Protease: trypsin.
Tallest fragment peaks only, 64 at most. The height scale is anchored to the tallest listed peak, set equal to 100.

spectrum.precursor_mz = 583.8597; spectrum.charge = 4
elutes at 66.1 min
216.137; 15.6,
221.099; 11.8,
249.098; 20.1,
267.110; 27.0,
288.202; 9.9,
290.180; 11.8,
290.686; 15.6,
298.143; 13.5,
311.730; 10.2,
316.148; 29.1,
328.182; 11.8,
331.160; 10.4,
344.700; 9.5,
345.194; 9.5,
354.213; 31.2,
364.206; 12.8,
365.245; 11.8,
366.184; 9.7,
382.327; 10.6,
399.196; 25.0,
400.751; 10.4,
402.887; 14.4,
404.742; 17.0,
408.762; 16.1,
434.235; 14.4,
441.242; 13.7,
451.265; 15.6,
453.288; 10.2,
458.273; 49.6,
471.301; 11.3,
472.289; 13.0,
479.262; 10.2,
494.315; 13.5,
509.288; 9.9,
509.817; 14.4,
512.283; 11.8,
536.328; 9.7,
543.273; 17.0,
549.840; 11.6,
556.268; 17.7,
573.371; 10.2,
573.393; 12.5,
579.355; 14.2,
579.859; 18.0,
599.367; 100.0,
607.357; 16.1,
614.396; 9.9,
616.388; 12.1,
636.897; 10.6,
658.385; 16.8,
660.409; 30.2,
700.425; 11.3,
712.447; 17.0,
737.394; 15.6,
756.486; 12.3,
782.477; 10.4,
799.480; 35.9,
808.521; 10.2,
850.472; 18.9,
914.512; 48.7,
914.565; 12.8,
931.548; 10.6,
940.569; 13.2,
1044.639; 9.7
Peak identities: 616.39 y5+, 365.25 y6++ +I, 408.76 y7++ +S, 931.55 y8+ +D, 579.36 y10++ +LL, 799.48 y14++, 479.26 b4+, 607.36 b5+ +K, 850.47 b7+ +KD, 599.37 y5-NH3+, 712.45 y6-NH3+, 914.51 y8-NH3+, 1044.64 b9-H2O+, 579.86 b10-NH3++, 451.27 a4+, 298.14 internal LDS-H2O, 316.15 internal LDS, 458.27 internal SITR, 509.29 internal HKKD
Sequence: LVEHKKDVIILLDSITRLAR (confidence 90%)
Monoisotopic mass: 2331.4002 Da | Intensity explained: 42% | Cleavages seen: 9 of 19 | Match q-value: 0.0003 | Measured neutral mass: 2331.410 Da | Residues whose order the peaks leave open: L1-H4, V8-I10, T16-R20